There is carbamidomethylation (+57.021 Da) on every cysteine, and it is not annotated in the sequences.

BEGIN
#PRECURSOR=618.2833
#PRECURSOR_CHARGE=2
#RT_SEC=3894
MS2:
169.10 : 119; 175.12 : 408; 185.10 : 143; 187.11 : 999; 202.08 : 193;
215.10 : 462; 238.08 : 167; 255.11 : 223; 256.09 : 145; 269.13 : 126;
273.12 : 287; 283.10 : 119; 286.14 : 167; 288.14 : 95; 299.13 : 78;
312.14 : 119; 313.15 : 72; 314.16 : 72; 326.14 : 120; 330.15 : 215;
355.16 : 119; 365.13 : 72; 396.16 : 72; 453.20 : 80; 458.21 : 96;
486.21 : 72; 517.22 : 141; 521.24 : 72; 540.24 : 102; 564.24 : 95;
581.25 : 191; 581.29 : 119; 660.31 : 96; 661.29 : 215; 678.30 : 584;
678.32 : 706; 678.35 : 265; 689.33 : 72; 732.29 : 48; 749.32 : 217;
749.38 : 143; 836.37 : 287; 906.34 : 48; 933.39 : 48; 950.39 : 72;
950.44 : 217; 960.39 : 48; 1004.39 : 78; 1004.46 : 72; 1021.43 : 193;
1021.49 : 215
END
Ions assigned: 175.12 = y1 +R | 678.32 = y6 | 749.38 = y7 +A | 950.44 = y9 +NS | 1021.49 = y10 +A | 215.10 = b2 +DV | 286.14 = b3 +A | 273.12 = y2-NH3 | 330.15 = y3-NH3 | 564.24 = y5-NH3 | 660.31 = y6-H2O | 661.29 = y6-NH3 | 933.39 = y9-NH3 | 1004.46 = y10-NH3 | 540.24 = b6-H2O | 187.11 = a2 | 202.08 = int NS
Leading candidate: DVANSAPSFGDR [90%]
PTMs: none
Mass error: -4.7 ppm
Intensity explained: 51%
Backbone bonds with an ion: 5 of 11
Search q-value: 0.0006
Source protein: Delta-aminolevulinic acid dehydratase (hemB, P56074)
Measured neutral mass: 1234.552 Da
Order not fixed by the main ion series: D1-V2, N4-S5, P7-D11

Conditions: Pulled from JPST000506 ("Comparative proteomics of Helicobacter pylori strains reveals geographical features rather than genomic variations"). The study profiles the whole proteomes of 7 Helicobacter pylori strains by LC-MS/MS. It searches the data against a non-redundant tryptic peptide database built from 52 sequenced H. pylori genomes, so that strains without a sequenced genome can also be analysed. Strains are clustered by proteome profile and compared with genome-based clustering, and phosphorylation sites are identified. Experimental condition: organism: Helicobacter pylori. Digestion was done with trypsin.